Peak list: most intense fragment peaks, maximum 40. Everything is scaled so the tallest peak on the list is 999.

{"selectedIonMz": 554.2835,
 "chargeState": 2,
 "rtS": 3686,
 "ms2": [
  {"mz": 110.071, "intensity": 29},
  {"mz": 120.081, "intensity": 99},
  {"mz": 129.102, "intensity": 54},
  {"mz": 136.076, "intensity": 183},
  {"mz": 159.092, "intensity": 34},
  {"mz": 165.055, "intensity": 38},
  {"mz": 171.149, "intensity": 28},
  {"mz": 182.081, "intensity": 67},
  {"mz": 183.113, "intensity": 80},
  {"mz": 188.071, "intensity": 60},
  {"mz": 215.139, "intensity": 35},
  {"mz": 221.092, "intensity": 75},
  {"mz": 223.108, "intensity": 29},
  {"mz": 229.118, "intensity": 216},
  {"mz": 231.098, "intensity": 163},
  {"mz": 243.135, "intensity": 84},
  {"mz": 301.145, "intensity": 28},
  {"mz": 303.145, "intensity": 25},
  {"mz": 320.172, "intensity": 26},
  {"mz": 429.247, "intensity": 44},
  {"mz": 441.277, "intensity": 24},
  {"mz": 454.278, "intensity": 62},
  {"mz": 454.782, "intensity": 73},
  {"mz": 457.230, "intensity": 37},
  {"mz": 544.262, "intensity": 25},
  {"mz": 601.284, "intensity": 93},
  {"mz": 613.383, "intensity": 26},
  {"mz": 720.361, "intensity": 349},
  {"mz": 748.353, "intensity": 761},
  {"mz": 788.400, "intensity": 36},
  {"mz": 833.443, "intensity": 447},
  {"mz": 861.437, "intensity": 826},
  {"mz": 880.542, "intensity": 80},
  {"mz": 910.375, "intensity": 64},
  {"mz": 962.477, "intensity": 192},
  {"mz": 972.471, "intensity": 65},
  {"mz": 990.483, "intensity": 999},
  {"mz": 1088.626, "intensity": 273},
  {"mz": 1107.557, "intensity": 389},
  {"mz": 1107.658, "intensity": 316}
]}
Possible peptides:
  YRHSGFLEV (confidence 99%)
Modified residues: none | Elemental formula: C51H74N14O14 | Matched intensity: 73% | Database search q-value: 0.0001 | Protein match: Interferon-inducible protein AIM2 (AIM2, O14862) | Protein's organism: Homo sapiens
Peak assignments:
  788.400 y7
  320.172 b2 +YR
  457.230 b3 +H
  544.262 b4 +S
  601.284 b5 +G
  301.145 b5^2
  748.353 b6 +F
  861.437 b7 +L
  990.483 b8 +E
  229.118 y2-18
  303.145 b2-17
  972.471 b8-18
  720.361 a6
  833.443 a7
  1107.557 precursor
  215.139 LE-28 internal
  243.135 LE internal
  110.071 H immonium
  120.081 F immonium
  136.076 Y immonium

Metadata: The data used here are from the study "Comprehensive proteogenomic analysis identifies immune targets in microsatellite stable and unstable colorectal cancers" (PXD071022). Species of origin: Homo sapiens. Recorded for this sample: material: primary tumor tissue (colon); clinical group: colorectal adenocarcinoma; extract: HLA class I peptides (W6/32 immunoprecipitation). The peptides under study were measured in the absence of a protease digestion step. Instrument: Orbitrap Ascend.